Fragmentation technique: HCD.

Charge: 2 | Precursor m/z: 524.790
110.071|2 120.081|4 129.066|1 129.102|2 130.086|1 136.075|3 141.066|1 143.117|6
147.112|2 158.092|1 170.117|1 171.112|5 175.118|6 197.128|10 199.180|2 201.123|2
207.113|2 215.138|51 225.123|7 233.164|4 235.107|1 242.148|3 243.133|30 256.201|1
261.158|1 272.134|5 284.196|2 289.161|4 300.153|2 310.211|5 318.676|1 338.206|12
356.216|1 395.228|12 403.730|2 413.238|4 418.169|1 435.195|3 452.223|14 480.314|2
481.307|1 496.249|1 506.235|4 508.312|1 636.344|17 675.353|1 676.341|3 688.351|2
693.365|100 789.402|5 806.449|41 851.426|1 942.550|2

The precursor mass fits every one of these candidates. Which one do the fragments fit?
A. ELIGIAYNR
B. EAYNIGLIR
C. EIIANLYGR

Answer: A
Ion matches (b and y): 11 for A, 1 for B and 6 for C.

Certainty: very high
Peak assignments:
693.37: y(6)
215.14: a(2)
806.45: y(7)
243.13: b(2)
636.34: y(5)
452.22: y(3)
338.21: b(3)-H2O
395.23: b(4)-H2O
225.12: b(2)-H2O
175.12: y(1)
143.12: int(IG-CO)
272.13: y(2)-NH3
171.11: int(IG)
289.16: y(2)
506.24: y(4)-NH3
413.24: b(4)
676.34: y(6)-NH3
136.08: immonium Y
435.20: y(3)-NH3
242.15: int(GIA)
284.20: int(LIG)
207.11: int(AY-CO)
403.73: y(7)(2+)
318.68: y(5)(2+)
235.11: int(AY)
356.22: b(3)
158.09: y(1)-NH3
508.31: b(5)-H2O